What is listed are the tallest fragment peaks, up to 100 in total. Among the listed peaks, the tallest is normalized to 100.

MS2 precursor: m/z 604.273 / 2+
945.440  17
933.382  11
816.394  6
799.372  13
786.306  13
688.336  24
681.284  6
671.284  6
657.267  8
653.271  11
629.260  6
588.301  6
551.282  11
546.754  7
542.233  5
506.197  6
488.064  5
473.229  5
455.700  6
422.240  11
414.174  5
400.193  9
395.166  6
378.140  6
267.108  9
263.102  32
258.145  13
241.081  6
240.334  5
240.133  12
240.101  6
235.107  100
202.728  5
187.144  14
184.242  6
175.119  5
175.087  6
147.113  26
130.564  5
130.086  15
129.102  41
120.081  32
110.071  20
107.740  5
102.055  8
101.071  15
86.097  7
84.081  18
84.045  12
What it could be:
1) DFEQHEFQK | high, 99%
Modifications: none | Formula: C54H74N14O18 | Explained intensity: 78% | From protein: Isochorismatase-like domain-containing protein (ASPBRDRAFT_66469, A0A1L9UFA3) | Protein positions: 30-38 | Order not shown by the fragments: none
Labelled peaks: immonium E-H2O = 84.045 | immonium K-NH3 = 84.081 | immonium Q = 101.071 | immonium E = 102.055 | immonium H = 110.071 | immonium F = 120.081 | y1-H2O = 129.102 | y1-NH3 = 130.086 | y1 = 147.113 | a2 = 235.107 | y2-NH3 = 258.145 | b2 = 263.102 | internal-HE = 267.108 | internal-EQH = 395.166 | y6-NH3(2+) = 400.193 | internal-HEF = 414.174 | y3 = 422.240 | y7(2+) = 473.229 | internal-FEQH = 542.233 | y8(2+) = 546.754 | y4 = 551.282 | b5 = 657.267 | y5 = 688.336 | b6 = 786.306 | y6-NH3 = 799.372 | y6 = 816.394 | b7 = 933.382 | y7 = 945.440

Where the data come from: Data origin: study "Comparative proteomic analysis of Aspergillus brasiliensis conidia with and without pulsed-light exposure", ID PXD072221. Origin (species): Aspergillus brasiliensis CBS 101740. Sample conditions: strain: CBS 101740; material: conidia; treatment: untreated control; dose: 0 J/cm2. Digestion enzyme: trypsin. Instrument: Q Exactive HF.